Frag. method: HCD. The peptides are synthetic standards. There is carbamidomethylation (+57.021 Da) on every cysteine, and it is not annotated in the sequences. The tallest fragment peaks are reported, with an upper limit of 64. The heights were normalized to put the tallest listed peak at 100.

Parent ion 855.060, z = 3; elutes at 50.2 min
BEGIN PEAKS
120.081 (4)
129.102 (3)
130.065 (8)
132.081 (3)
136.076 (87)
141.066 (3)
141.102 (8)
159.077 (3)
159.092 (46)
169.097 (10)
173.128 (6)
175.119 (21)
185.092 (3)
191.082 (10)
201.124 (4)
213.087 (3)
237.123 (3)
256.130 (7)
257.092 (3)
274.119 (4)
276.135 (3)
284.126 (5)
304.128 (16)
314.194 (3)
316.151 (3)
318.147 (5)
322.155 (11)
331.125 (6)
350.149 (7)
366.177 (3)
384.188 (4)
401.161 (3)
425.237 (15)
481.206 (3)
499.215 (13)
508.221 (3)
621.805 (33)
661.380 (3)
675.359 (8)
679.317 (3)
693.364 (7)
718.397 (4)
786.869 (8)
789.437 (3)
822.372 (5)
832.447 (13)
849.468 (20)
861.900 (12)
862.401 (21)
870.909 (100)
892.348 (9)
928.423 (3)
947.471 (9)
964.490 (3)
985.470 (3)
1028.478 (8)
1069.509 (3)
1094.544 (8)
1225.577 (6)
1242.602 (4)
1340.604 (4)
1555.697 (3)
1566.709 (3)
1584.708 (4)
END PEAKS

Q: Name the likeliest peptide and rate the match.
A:
#1 GTYWSLDPASQDMFDNGSFLRR | 0.99

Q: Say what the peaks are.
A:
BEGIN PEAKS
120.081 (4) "immonium F"
129.102 (3) "none"
130.065 (8) "none"
132.081 (3) "none"
136.076 (87) "immonium Y"
141.066 (3) "b2-H2O"
141.102 (8) "internal-PA-CO"
159.077 (3) "b2"
159.092 (46) "immonium W"
169.097 (10) "internal-PA"
173.128 (6) "internal-SL-CO"
175.119 (21) "y1"
185.092 (3) "internal-DP-CO"
191.082 (10) "none"
201.124 (4) "internal-SL"
213.087 (3) "internal-DP"
237.123 (3) "none"
256.130 (7) "internal-PAS"
257.092 (3) "none"
274.119 (4) "internal-WS"
276.135 (3) "none"
284.126 (5) "internal-DPA"
304.128 (16) "b3-H2O"
314.194 (3) "y2-NH3"
316.151 (3) "internal-SLD"
318.147 (5) "none"
322.155 (11) "internal-YW-CO"
331.125 (6) "internal-SQD"
350.149 (7) "internal-YW"
366.177 (3) "none"
384.188 (4) "internal-PASQ"
401.161 (3) "none"
425.237 (15) "y7^2"
481.206 (3) "none"
499.215 (13) "internal-PASQD"
508.221 (3) "b4"
621.805 (33) "y10^2"
661.380 (3) "y5-NH3"
675.359 (8) "none"
679.317 (3) "y11^2"
693.364 (7) "none"
718.397 (4) "y6-NH3"
786.869 (8) "y13^2"
789.437 (3) "none"
822.372 (5) "none"
832.447 (13) "y7-NH3"
849.468 (20) "y7"
861.900 (12) "y15-H2O^2"
862.401 (21) "y15-NH3^2"
870.909 (100) "y15^2"
892.348 (9) "none"
928.423 (3) "y16^2"
947.471 (9) "y8-NH3"
964.490 (3) "y8"
985.470 (3) "none"
1028.478 (8) "y18^2"
1069.509 (3) "none"
1094.544 (8) "y9-NH3"
1225.577 (6) "y10-NH3"
1242.602 (4) "y10"
1340.604 (4) "y11-NH3"
1555.697 (3) "y13-NH3"
1566.709 (3) "none"
1584.708 (4) "none"
END PEAKS